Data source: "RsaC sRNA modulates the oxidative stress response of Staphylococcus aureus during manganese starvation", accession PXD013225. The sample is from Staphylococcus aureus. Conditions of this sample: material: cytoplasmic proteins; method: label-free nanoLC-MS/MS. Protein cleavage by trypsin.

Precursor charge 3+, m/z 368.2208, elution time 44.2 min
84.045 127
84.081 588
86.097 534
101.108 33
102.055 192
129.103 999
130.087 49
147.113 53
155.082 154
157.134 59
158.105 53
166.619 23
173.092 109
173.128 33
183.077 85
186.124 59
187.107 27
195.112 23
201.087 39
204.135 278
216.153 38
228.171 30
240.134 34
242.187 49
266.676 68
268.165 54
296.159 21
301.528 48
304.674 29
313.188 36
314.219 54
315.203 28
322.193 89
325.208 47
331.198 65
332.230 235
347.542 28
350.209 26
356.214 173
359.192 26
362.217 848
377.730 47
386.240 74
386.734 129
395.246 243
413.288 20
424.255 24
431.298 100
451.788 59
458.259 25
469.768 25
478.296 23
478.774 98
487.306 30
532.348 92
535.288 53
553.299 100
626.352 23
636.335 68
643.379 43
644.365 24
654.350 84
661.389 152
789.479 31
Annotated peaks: y1+ (147.113), y2+ (204.135), y3+ (332.230), y3++ (166.619), y4+ (431.298), y4++ (216.153), y5+ (532.348), y5++ (266.676), y6+ (661.389), y6++ (331.198), y7+ (789.479), y7++ (395.246), y8++ (451.788), y8+++ (301.528), y9++ (487.306), y9+++ (325.208), b2+ (201.087), b9++ (478.774), y1-H2O+ (129.103), y1-NH3+ (130.087), y2-H2O+ (186.124), y2-NH3+ (187.107), y3-H2O+ (314.219), y3-NH3+ (315.203), y3-NH3++ (158.105), y4-H2O+ (413.288), y6-H2O+ (643.379), y6-NH3+ (644.365), y6-H2O++ (322.193), y7-H2O++ (386.240), y7-NH3++ (386.734), y9-H2O++ (478.296), b2-H2O+ (183.077), b3-H2O+ (296.159), b4-H2O+ (424.255), b5-H2O+ (553.299), b6-H2O+ (654.350), b9-H2O++ (469.768), a1+ (102.055), a2+ (173.092), precursor-H2O+++ (362.217), int(VK) (228.171), int(IK) (242.187), int(KET) (359.192), int(KETV) (458.259), Imm-E-H2O (84.045), Imm-K-NH3 (84.081), Imm-L/I (86.097), Imm-K (101.108)
Peptide call: EAIKETVKGK, 0.99
Calculated mass: 1101.6394 Da
Error: +1.1 ppm
Cleavages seen: 9 of 9
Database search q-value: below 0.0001
Protein: Fructose-bisphosphate aldolase (fba, P67477)
Protein positions: 266-275
Organism: Staphylococcus aureus
Neutral mass: 1101.641 Da